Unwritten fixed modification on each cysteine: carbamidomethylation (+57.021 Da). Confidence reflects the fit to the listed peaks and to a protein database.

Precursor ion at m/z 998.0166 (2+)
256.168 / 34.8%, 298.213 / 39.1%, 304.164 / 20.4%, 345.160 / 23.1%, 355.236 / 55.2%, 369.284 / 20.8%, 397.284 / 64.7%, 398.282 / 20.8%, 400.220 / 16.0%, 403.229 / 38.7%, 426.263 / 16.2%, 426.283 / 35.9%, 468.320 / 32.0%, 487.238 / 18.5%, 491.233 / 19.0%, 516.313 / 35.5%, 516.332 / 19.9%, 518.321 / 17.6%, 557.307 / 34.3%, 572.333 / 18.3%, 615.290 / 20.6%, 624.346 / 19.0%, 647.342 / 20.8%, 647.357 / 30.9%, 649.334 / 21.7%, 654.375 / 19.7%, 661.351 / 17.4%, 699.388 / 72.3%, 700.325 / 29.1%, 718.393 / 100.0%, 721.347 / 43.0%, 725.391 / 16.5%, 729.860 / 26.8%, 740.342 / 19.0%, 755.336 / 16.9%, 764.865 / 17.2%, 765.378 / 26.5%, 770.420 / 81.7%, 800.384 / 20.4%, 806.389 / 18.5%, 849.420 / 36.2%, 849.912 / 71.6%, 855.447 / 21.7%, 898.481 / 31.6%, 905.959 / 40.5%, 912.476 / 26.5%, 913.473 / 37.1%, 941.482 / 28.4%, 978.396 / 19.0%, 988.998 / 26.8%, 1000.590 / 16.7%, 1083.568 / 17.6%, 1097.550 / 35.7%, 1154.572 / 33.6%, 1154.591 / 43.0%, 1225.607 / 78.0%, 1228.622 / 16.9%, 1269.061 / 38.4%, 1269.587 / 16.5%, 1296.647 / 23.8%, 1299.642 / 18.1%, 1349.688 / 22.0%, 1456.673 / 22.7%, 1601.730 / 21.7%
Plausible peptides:
1. LALVAACAAGGQGHAMLVER (0.99)
Formula: C84H143N27O25S2
Theoretical neutral mass: 1994.0190 Da
Order taken from the database: G11-Q12, E19-R20
Interpreted peaks:
304.164  y2
403.229  y3
516.313  y4
647.357  y5
718.393  y6
855.447  y7
912.476  y8
1097.550  y10
1154.572  y11
1225.607  y12
1296.647  y13
1456.673  y14
849.420  y17^2
905.959  y18^2
941.482  y19^2
298.213  b3
397.284  b4
468.320  b5
699.388  b7
770.420  b8
898.481  b10
1083.568  b12
369.284  a4
988.998  precursor-H2O^2
355.236  internal ALVA

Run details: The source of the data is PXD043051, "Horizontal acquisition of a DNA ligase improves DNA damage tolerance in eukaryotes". Material from Adineta vaga was analysed. Bdelloid rotifer Adineta vaga was exposed to X-ray radiation and its soluble proteome was compared with non-irradiated animals at several times after irradiation. The aim was to find proteins induced by ionizing radiation, such as a horizontally acquired DNA ligase. Recorded for this sample: material: whole animal soluble protein extract. Cleaved with trypsin. Data acquired on timsTOF Pro.